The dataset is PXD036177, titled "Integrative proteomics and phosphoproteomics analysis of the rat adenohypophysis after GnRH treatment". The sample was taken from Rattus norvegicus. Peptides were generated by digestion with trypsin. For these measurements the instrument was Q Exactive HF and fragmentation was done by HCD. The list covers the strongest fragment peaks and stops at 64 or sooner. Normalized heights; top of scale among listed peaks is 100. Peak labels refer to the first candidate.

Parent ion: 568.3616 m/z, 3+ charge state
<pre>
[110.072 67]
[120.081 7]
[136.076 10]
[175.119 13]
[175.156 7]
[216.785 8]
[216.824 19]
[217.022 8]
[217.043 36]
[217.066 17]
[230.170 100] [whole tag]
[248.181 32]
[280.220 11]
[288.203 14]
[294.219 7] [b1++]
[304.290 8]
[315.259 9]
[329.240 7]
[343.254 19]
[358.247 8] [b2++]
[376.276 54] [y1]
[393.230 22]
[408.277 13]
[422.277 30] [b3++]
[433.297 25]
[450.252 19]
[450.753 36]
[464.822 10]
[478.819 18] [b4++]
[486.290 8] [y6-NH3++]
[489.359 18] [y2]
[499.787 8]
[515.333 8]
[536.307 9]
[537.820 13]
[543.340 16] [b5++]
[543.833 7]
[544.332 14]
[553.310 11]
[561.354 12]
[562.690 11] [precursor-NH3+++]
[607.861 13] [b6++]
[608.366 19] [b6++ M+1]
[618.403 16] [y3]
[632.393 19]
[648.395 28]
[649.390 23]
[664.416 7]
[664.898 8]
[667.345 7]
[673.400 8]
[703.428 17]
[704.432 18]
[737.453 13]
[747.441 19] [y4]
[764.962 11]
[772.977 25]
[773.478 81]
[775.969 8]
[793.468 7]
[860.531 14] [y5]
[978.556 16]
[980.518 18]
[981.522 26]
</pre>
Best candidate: (tmt)-K(tmt)QQIEELK(tmt) (likely); else (tmt)-K(tmt)QQLEELK(tmt) (unlikely)
The sequence fits with Ile and with Leu.